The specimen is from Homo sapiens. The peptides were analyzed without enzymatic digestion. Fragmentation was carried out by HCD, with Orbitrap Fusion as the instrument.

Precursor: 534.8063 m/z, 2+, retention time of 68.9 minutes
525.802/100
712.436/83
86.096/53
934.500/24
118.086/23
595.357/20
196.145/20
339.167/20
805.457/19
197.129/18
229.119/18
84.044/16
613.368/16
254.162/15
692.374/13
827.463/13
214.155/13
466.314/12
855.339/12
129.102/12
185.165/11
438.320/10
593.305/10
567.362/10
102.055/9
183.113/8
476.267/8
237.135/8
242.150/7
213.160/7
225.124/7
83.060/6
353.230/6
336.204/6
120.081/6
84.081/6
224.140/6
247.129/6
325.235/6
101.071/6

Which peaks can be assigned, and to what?
118.086 (y1), 247.129 (y2), 712.436 (y6), 827.463 (y7), 242.150 (b2), 476.267 (b8^2+), 229.119 (y2-H2O), 224.140 (b2-H2O), 225.124 (b2-NH3), 339.167 (b3-H2O), 593.305 (b5-NH3), 692.374 (b6-NH3), 805.457 (b7-NH3), 934.500 (b8-NH3), 101.071 (a1), 214.155 (a2), 525.802 (parent-H2O^2+), 185.165 (int(VL-CO)), 213.160 (int(VL)), 254.162 (int(PR)), 353.230 (int(PRV)), 466.314 (int(PRVL)), 595.357 (int(PRVLE)), 84.044 (immonium E-H2O), 86.096 (immonium L/I), 102.055 (immonium E)

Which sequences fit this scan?
QLDPRVLEV 99%

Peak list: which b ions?
b2 and b8.

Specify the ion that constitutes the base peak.
Identity of m/z 525.802: parent-H2O^2+ - the whole peptide after loss of water.